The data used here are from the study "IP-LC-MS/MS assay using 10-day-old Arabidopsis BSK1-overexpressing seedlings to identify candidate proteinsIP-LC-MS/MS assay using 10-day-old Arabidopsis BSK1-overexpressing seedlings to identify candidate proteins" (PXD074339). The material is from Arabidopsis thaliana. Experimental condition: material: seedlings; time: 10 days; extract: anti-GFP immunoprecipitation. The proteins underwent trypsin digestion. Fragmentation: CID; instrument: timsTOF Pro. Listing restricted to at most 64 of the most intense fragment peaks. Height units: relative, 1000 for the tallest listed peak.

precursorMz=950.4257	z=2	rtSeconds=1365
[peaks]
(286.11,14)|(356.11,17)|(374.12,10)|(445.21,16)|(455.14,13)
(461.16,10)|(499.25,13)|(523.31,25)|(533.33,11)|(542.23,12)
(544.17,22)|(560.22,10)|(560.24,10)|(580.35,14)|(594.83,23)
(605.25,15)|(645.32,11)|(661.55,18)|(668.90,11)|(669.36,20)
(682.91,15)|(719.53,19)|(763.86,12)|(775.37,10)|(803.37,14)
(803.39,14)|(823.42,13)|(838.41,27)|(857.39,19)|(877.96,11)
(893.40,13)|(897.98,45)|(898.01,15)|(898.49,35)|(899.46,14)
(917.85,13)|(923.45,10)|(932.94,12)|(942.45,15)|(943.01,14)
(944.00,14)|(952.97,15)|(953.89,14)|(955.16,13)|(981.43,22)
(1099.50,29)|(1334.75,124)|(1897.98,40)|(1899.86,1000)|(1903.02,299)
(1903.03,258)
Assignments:
mz,ion
838.41,y_6
1099.50,y_8
560.22,b_5
981.43,y_7-NH3
What it could be:
* VSEEDIQTC[Carbamidomethyl]EERYNK: low, 60%
* other: low, 40%
Neutral mass: 1898.837 Da